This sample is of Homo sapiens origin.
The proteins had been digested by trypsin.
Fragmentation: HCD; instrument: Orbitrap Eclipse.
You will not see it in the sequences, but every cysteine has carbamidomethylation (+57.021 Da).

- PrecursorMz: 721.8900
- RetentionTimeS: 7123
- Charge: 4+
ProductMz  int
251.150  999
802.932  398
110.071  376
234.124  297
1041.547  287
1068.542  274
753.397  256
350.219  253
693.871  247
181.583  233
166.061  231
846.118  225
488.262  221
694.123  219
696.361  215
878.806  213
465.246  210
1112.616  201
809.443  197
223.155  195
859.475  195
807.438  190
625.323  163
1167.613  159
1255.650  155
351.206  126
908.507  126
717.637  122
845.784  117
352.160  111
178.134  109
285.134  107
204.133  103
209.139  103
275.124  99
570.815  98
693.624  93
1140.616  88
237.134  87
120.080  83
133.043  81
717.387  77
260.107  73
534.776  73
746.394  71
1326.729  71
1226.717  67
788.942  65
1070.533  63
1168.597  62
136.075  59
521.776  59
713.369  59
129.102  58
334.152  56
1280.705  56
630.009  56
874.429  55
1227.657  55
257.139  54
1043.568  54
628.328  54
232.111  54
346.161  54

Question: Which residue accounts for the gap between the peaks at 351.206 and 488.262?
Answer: They sit 137.056 apart, and that matches histidine (H) (residue mass 137.059).

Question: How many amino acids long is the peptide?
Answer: Its length is 25 residues.

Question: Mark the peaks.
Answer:
  204.133 y2 +GK
  351.206 y3 +F
  488.262 y4 +H
  625.323 y5 +H
  696.361 y6 +A
  809.443 y7 +L
  908.507 y8 +V
  1068.542 y9 +C
  534.776 y9²⁺
  1167.613 y10 +V
  1280.705 y11 +L
  807.438 y21³⁺
  845.784 y22³⁺ +D
  878.806 y23³⁺ +V
  693.624 y24⁴⁺ +H
  251.150 b2 +LH
  350.219 b3 +V
  465.246 b4 +D
  753.397 b13²⁺
  802.932 b14²⁺ +V
  859.475 b15²⁺ +L
  129.102 y1-H2O
  223.155 a2
  717.387 p-H2O⁴⁺
  717.637 p-NH3⁴⁺
  209.139 int. HV-CO
  232.111 int. VC-CO
  237.134 int. HV
  257.139 int. HF-CO
  260.107 int. VC
  275.124 int. HH
  285.134 int. HF
  346.161 int. AHH
  352.160 int. HVD
  110.071 imm H
  120.080 imm F
  133.043 imm C(cam)
  693.871 y24⁴⁺ iso1
  694.123 y24⁴⁺ iso2
  846.118 y22³⁺ iso1

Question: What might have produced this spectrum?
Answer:
1. LHVDPENFRLLGNVLVCVLAHHFGK (confidence 0.99)